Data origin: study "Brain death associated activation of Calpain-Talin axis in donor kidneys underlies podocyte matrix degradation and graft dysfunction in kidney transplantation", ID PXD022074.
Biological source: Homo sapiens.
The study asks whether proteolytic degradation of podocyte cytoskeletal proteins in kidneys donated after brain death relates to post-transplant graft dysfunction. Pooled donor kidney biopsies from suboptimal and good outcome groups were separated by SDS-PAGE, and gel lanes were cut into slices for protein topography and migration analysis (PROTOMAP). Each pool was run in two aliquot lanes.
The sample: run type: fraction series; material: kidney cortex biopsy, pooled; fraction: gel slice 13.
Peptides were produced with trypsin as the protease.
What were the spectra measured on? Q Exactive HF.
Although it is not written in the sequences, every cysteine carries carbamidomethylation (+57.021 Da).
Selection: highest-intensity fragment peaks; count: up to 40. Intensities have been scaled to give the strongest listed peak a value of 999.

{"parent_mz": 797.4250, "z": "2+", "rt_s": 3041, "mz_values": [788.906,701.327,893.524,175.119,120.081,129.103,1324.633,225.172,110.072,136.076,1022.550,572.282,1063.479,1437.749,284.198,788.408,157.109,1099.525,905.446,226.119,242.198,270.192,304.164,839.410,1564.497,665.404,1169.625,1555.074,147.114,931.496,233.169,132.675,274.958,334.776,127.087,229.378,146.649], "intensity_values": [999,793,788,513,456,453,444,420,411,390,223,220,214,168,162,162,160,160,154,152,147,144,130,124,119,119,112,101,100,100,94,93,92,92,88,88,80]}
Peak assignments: 175.12 -> y1 +R, 572.28 -> y4 +FYS, 701.33 -> y5 +E, 1099.53 -> y9, 1324.63 -> y11 +PQ, 1437.75 -> y12 +I, 270.19 -> b2 +RI, 665.40 -> b6, 893.52 -> b8 +ID, 1022.55 -> b9 +E, 1169.63 -> b10 +F, 157.11 -> y1-H2O, 242.20 -> a2, 788.41 -> p-H2O++, 788.91 -> p-NH3++, 226.12 -> int. PQ, 284.20 -> int. AVI, 120.08 -> imm(F), 136.08 -> imm(Y)
Assignment: RIPQAVIDEFYSR
Match probability: 0.99
Molecular formula: C72H112N20O21 | Precursor mass error: +2.7 ppm | Intensity explained: 68% | Bonds covered: 8 of 12 | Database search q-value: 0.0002 | Source protein: V-type proton ATPase subunit B, kidney isoform (ATP6V1B1, P15313) | Measured neutral mass: 1592.835 Da | Order not shown by the fragments: P3-Q4, A5-V6, I7-D8, Y11-S12